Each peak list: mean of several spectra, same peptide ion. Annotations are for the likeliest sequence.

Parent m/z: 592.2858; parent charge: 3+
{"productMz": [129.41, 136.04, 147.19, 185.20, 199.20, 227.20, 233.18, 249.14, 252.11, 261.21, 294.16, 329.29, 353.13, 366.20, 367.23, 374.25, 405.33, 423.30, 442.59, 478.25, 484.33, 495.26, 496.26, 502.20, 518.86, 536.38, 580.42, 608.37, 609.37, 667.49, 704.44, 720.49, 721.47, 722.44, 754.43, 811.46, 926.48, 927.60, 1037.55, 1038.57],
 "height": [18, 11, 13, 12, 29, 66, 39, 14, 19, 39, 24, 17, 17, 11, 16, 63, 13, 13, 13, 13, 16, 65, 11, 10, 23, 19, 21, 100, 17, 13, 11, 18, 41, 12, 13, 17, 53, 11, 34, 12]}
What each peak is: 608.37 = b5 | 495.26 = b4 | 926.48 = y8 | 721.47 = b6 | 1037.55 = y9-NH3 | 294.16 = y2 | 518.86 = y9-H2O 2+ | 252.11 = b2 | 536.38 = y4 | 811.46 = y7 | 609.37 = b5 isotope | 367.23 = b3 | 147.19 = y1 | 423.30 = y3 | 667.49 = y5 | 405.33 = y3-H2O | 754.43 = y6 | 478.25 = b4-NH3 | 1038.57 = y9-NH3 isotope | 722.44 = b6 isotope | 927.60 = y8 isotope | 704.44 = b6-NH3 | 496.26 = b4 isotope
Possible sequences:
* NHDQLLQN[+0.9840]GSMLEFK [98%]
PTMs: deamidation on N8; Monoisotopic mass: 1773.8356 Da; Bond coverage: 13 of 14; Order taken from the database: N1-H2

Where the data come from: Origin (species): Zea mays. Dissociation method: HCD. Expect fragment mass errors of up to 0.5 m/z.